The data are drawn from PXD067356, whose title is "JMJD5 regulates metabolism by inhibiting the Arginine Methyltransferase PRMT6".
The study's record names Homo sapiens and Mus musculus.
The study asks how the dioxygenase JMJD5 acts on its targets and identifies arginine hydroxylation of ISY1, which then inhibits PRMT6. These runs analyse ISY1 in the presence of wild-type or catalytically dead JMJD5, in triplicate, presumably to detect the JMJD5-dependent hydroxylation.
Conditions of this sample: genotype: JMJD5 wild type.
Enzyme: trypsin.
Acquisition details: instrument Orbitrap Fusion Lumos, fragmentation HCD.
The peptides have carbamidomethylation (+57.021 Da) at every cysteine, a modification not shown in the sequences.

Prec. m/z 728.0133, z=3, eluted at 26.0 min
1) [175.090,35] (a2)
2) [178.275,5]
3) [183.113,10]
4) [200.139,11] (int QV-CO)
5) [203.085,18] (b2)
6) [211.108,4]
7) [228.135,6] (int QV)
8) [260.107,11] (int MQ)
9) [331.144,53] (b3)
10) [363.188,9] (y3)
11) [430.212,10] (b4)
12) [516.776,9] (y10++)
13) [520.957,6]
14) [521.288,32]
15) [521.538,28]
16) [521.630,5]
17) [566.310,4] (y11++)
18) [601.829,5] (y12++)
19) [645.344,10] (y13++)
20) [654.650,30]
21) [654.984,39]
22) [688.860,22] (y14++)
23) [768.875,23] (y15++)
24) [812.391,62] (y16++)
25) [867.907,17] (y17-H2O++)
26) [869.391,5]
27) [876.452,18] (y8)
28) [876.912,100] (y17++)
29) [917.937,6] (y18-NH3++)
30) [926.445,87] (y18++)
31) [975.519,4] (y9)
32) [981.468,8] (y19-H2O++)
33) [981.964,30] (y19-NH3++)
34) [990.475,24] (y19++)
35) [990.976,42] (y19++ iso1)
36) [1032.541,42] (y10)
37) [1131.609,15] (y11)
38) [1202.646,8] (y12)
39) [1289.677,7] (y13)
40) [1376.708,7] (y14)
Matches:
* AMQVESCSSAVGVSNRGVSEK - firm, 99%
Modified residues: only the fixed ones | Intensity explained: 81% | Bonds covered: 13 of 20 | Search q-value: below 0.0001 | Precursor neutral mass: 2181.018 Da | Order not fixed by the main ion series: A1-M2, S14-V18, S19-K21